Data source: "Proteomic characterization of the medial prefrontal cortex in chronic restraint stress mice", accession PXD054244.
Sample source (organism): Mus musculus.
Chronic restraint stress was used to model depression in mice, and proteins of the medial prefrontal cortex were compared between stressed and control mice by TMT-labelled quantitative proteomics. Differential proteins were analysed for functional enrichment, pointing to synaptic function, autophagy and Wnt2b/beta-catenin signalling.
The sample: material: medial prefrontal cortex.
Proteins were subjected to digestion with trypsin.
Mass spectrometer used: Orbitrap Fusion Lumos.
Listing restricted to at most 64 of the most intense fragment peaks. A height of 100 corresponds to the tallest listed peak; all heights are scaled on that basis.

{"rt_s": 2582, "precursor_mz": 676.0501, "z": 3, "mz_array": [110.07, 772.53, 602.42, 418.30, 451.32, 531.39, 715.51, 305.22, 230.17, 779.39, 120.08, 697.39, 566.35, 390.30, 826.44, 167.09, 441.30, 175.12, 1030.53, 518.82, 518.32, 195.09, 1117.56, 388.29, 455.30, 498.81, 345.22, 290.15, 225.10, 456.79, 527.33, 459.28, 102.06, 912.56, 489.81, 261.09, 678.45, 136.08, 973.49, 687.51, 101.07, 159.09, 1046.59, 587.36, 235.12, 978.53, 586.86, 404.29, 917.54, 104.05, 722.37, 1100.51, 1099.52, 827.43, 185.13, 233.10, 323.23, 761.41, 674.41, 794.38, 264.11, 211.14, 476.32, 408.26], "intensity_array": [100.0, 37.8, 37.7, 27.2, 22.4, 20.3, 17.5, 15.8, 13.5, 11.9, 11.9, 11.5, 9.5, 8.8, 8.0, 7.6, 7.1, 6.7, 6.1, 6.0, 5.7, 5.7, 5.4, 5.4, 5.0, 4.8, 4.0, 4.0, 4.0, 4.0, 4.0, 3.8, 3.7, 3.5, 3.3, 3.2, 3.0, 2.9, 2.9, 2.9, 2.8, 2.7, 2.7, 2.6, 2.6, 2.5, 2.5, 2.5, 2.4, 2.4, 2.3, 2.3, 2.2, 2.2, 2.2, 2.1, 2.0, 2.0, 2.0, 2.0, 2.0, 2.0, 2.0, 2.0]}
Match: (+304.21)-IIALGHSGFEMDK(+304.21) - 99%
Chemical formula: C79[13C]14H150N18[15N]4O25S
Calculated mass: 2025.1214 Da
Intensity explained: 77%
Ion assignments: {"imm H": 110.07, "b5": 772.53, "b3": 602.42, "b1": 418.30, "y1": 451.32, "b2": 531.39, "b4": 715.51, "cleaved tag": 305.22, "imm F": 120.08, "y3": 697.39, "y2": 566.35, "a1": 390.30, "y4": 826.44, "GH-CO internal": 167.09, "y6": 1030.53, "b8-H2O(2+)+i": 518.82, "b8-H2O(2+)": 518.32, "GH internal": 195.09, "y7": 1117.56, "b6(2+)": 455.30, "b7(2+)": 498.81, "HS internal": 225.10, "b8(2+)": 527.33, "imm E": 102.06, "b7-H2O(2+)": 489.81, "EM internal": 261.09, "y5": 973.49, "a4": 687.51, "imm M": 104.05, "IA internal": 185.13, "EM-CO internal": 233.10}